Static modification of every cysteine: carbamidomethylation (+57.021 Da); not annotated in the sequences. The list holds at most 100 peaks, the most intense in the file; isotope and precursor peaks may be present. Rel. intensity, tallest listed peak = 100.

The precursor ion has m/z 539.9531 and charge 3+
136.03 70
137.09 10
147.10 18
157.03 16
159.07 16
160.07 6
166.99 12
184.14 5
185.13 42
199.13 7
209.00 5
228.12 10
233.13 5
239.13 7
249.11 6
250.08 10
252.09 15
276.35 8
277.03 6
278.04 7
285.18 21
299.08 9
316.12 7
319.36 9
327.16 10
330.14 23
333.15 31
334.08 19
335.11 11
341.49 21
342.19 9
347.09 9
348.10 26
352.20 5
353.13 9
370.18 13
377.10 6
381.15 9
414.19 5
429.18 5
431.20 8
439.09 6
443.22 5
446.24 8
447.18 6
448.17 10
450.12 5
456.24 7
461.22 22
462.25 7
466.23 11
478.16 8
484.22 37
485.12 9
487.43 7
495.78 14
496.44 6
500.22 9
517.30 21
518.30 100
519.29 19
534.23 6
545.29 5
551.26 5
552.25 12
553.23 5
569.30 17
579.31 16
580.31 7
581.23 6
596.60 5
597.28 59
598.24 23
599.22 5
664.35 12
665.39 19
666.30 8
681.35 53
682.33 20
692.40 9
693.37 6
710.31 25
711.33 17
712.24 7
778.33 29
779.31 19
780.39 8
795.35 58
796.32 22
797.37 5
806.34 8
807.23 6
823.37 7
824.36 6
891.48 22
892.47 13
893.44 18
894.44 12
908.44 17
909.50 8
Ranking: {"MTHNLLLNYGLYR[Label:13C(6)15N(4)]": "very strong"}
Precursor mass error: +0.1 ppm
Share of listed intensity explained: 52%
Peak annotations:
136.03,immonium Y
185.13,y1
233.13,b2
330.14,y2-H2O
342.19,a3
348.10,y2
352.20,b3-H2O
370.18,b3
443.22,y3-H2O
461.22,y3
462.25,y3 M+1
484.22,b4
485.12,b4 M+1
518.30,y4
519.29,y4 M+1
569.30,a5
579.31,b10(2+) or b5-H2O
597.28,b5
598.24,b5 M+1
664.35,y5-NH3
681.35,y5
682.33,y5 M+1
710.31,b6
795.35,y6
796.32,y6 M+1
823.37,b7
891.48,y7-NH3
892.47,y7-NH3 M+1
908.44,y7
909.50,y7 M+1

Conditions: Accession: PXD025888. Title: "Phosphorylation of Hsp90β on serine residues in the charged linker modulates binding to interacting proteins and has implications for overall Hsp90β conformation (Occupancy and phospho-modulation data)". Biological source: Homo sapiens. Spectra were acquired on Orbitrap Fusion. MS2 resolution: low (0.5 m/z tolerance).